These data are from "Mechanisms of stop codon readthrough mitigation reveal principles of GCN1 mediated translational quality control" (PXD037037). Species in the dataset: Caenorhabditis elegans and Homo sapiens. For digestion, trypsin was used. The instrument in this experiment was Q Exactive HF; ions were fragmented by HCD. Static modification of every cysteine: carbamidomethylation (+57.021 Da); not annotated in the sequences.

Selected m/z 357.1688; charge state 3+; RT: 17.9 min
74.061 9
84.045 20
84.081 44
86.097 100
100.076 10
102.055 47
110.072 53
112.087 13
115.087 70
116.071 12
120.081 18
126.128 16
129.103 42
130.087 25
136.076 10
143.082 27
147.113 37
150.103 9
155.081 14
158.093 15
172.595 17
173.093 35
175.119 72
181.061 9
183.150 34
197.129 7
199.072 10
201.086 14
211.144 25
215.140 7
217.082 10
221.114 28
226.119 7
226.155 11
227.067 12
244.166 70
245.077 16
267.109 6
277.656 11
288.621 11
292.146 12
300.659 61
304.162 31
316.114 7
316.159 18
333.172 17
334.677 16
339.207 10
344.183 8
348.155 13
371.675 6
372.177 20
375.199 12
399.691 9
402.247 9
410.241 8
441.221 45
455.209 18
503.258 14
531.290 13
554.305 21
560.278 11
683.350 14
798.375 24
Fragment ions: 175.119 (y1 +R), 304.162 (y2 +E), 441.221 (y3 +H), 221.114 (y3^2+), 554.305 (y4 +L), 277.656 (y4^2+), 683.350 (y5 +E), 798.375 (y6 +D), 399.691 (y6^2+), 143.082 (b2 +AA), 158.093 (y1-17), 333.172 (y5-18^2+), 455.209 (y7-18^2+), 115.087 (a2), 316.114 (AED internal), 84.045 (immonium E-18), 86.097 (immonium L/I), 102.055 (immonium E), 110.072 (immonium H), 112.087 (immonium R-17)
Peptide matches:
1. AAEDELHER	0.99
Modifications: none; Elemental formula: C43H68N14O18; Theoretical neutral mass: 1068.4836 Da; Mass error: +0.9 ppm; Share of listed intensity explained: 45%; Bonds covered: 7 of 8; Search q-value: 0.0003; Source protein: Myosin-1 (myo-1, P02567); Residues: 1325-1333; Species: Caenorhabditis elegans; Observed mass: 1068.485 Da